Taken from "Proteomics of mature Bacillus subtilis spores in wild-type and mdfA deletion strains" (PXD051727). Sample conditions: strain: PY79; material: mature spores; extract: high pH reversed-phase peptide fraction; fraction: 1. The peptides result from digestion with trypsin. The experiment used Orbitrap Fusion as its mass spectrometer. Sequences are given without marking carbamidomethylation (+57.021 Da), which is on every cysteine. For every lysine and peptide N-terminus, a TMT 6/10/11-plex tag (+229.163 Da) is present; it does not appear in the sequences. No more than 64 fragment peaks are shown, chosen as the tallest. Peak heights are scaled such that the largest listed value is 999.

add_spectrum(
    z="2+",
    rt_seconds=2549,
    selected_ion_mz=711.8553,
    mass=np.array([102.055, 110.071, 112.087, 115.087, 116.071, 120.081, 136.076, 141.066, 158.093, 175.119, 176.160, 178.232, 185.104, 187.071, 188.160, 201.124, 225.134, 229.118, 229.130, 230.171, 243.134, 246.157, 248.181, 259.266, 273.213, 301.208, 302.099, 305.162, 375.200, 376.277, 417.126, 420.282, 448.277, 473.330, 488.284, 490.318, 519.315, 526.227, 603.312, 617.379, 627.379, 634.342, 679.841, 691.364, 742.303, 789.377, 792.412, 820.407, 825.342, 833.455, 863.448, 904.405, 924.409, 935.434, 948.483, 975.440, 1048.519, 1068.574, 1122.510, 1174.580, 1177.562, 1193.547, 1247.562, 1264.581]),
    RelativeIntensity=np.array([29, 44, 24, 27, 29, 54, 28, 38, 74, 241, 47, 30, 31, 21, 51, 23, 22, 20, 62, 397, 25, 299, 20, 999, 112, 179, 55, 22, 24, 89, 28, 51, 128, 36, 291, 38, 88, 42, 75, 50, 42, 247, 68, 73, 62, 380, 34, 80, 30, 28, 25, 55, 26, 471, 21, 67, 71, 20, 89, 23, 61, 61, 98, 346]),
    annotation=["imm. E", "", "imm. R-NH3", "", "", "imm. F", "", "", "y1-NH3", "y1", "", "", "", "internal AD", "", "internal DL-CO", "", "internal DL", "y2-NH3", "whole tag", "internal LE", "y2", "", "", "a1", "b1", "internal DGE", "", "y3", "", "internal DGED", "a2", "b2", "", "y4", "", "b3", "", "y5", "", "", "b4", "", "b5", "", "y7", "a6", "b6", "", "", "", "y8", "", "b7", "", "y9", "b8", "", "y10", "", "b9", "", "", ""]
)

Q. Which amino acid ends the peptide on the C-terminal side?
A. R (arginine).

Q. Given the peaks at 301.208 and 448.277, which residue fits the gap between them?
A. A residue mass of 147.068, that of phenylalanine (F), matches the observed gap of 147.069.

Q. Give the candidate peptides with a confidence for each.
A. AFADGEDLEAR
Probability: 99%

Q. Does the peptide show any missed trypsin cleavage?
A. None.

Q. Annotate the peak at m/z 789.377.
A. m/z: 789.377 | Ion: y7 | Description: the last 7 residues (GEDLEAR), charge 1+

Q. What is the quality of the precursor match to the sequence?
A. Since the calculated m/z is 711.8568, the error works out to -2.0 ppm.